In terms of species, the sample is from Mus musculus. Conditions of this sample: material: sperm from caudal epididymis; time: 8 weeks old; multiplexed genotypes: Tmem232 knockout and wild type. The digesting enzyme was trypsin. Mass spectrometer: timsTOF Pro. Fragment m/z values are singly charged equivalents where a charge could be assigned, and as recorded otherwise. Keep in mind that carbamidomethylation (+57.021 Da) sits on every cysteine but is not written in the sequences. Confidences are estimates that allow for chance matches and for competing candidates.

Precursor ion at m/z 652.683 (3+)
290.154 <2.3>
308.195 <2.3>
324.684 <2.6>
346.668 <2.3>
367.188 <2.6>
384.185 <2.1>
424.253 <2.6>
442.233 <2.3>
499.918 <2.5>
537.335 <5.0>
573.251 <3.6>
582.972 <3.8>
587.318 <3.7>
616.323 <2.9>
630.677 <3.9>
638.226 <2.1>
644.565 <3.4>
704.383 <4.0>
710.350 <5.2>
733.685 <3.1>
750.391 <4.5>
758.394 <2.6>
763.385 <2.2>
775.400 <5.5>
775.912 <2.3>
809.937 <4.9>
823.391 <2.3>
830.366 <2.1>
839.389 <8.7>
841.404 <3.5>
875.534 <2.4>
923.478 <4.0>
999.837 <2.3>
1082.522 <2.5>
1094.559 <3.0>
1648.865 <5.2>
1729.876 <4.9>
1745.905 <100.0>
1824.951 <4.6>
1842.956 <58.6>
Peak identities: b3 at 308.195; y5-H2O++ at 346.668; int(PVLN) at 424.253; y5 at 710.350; y12++ at 775.400; y6 at 839.389; b8 at 875.534; y13 at 1648.865; y14 at 1745.905; y15-H2O at 1824.951; y15 at 1842.956
Top candidate: LPPVLNLQELEEYRDK
Confidence: 90%
Mods: none
Formula: C88H142N22O28
Intensity explained: 68%
Bond coverage: 7 of 15
Protein match: Syndetin (Vps50, Q8CI71)
Position in protein: 77-92
Species: Mus musculus
Precursor neutral mass: 1955.027 Da
Order taken from the database: L5-Q8, E9-L10, E12-K16